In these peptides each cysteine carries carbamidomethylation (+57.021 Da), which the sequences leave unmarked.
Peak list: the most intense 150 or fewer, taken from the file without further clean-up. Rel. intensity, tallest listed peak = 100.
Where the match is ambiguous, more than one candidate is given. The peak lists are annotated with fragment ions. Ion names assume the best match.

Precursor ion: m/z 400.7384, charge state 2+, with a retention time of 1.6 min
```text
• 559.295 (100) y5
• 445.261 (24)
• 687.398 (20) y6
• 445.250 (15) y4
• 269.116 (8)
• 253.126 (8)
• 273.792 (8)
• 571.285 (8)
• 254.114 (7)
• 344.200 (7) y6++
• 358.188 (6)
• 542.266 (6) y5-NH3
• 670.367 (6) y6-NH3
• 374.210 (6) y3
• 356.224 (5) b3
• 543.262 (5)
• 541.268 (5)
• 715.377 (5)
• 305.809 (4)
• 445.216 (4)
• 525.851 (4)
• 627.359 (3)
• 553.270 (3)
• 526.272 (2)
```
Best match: IKNAAQR - firm, 98%
Mods: none; Chemical formula: C33H61N13O10; Theoretical neutral mass: 799.4664 Da; Mass error: -5.2 ppm; Share of listed intensity explained: 61%; Source protein: Small ribosomal subunit protein uS8 (rpsH, B8H4E8); Residues: 14-20; Taxon: Caulobacter vibrioides; Observed mass: 799.462 Da; Order not shown by the fragments: A5-R7

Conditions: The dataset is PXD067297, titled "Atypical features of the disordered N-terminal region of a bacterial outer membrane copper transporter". Source organism: Caulobacter vibrioides NA1000. The sample: strain: NA1000; medium: PYE. The protein sample was treated with trypsin for digestion. Instrument for these spectra: timsTOF Pro.